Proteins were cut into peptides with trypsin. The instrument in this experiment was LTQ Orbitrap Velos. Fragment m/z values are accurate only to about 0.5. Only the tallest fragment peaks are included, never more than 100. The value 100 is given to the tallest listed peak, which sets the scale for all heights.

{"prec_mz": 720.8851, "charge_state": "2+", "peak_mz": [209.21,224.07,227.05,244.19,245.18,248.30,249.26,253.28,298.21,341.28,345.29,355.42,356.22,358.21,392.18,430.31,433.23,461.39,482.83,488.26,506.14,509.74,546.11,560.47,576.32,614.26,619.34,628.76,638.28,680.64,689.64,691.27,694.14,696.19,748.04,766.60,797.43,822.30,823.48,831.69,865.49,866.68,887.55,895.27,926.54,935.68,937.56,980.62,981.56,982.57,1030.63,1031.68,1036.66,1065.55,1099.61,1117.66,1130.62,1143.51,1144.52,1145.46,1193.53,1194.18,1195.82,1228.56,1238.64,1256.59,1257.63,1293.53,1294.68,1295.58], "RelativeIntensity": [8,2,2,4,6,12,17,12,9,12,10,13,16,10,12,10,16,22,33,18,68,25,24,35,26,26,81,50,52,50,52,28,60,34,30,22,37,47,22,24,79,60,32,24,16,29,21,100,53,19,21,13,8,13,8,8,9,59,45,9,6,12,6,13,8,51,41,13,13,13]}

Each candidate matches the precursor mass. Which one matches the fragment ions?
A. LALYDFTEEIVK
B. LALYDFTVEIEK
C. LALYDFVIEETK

C
Looking at matched b and y ions, we get 12 for A, 10 for B and 16 for C.

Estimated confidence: firm, 99%
Interpreted peaks:
248.30,y2
298.21,b3
433.23,a4 or y7^2
461.39,b4
488.26,y4-H2O
506.14,y4
576.32,b5
619.34,y5
628.76,y10^2
822.30,b7
823.48,b7 iso1
865.49,y7
935.68,b8
980.62,y8
981.56,y8 iso1
1143.51,y9
1144.52,y9 iso1
1193.53,b10
1238.64,y10-H2O
1256.59,y10
1257.63,y10 iso1